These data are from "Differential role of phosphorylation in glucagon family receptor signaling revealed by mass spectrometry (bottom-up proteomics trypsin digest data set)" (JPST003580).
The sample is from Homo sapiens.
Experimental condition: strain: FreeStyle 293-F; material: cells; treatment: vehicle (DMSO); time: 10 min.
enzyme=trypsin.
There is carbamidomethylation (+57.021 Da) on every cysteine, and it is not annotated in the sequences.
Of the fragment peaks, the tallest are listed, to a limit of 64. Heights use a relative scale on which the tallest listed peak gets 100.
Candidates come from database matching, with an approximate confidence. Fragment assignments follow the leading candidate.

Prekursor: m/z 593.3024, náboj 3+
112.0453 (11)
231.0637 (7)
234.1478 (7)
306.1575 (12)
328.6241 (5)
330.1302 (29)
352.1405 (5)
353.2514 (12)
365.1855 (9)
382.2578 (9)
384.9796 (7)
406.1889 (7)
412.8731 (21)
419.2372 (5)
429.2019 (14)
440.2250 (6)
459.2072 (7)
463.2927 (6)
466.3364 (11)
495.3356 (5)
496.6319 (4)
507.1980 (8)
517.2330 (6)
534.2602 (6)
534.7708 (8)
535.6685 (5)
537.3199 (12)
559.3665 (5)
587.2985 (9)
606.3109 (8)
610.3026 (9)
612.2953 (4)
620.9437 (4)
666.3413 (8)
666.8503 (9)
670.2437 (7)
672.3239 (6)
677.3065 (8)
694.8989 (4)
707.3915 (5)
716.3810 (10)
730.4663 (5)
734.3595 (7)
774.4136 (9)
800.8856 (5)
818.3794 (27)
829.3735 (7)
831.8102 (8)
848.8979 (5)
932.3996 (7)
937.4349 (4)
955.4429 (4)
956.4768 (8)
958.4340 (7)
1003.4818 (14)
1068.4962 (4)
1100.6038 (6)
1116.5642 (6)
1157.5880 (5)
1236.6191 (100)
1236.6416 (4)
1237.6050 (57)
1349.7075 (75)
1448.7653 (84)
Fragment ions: 231.06 = b2 | 234.15 = y2 | 330.13 = b3 | 406.19 = y4 | 429.20 = b4 | 517.23 = y5-NH3 | 534.26 = y5 | 534.77 = y9^2 | 587.30 = precursor-H2O^3 | 610.30 = y11-NH3^2 | 666.34 = y12-H2O^2 | 666.85 = y12-NH3^2 | 716.38 = y13-NH3^2 | 774.41 = y14^2 | 818.38 = y7 | 937.43 = y8-H2O | 955.44 = y8 | 1236.62 = y11 | 1349.71 = y12 | 1448.77 = y13
Top hit: DDVVLPALHFHQGDSK 99%
Modified residues: none | Elemental formula: C79H120N22O25 | Mass error: +3.3 ppm | Bonds covered: 10 of 15 | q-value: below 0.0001 | Protein: TBC1 domain family member 15 (TBC1D15, Q8TC07) | Position in protein: 156-171 | Taxon: Homo sapiens